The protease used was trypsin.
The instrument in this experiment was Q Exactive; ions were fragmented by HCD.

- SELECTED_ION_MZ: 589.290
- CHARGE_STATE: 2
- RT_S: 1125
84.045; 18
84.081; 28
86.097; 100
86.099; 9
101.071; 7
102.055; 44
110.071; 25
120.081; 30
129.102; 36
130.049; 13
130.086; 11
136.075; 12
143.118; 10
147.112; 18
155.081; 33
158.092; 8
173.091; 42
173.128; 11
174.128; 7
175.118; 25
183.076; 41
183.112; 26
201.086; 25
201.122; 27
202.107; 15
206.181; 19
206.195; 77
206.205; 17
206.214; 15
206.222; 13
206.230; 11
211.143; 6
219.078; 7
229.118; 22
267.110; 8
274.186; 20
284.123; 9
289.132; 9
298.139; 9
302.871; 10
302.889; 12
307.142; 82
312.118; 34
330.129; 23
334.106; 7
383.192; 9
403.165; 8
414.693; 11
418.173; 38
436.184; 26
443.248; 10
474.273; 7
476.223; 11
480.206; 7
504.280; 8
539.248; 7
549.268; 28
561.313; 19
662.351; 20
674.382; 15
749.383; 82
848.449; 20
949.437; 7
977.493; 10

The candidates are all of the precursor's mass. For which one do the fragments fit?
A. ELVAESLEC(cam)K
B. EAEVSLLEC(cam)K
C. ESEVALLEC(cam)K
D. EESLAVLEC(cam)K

(B)

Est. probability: 99%
Ions assigned: {"147.112": "y1", "307.142": "y2", "436.184": "y3", "549.268": "y4", "662.351": "y5", "749.383": "y6", "848.449": "y7", "977.493": "y8", "201.086": "b2", "330.129": "b3", "129.102": "y1-18", "130.086": "y1-17", "289.132": "y2-18", "418.173": "y3-18", "183.076": "b2-18", "312.118": "b3-18", "102.055": "a1", "173.091": "a2", "173.128": "internal-SL-28", "183.112": "internal-SL-18", "201.122": "internal-SL", "229.118": "internal-EV", "403.165": "internal-LEC(cam)", "443.248": "internal-SLLE", "84.045": "immonium E-18", "84.081": "immonium K-17", "86.097": "immonium L/I"}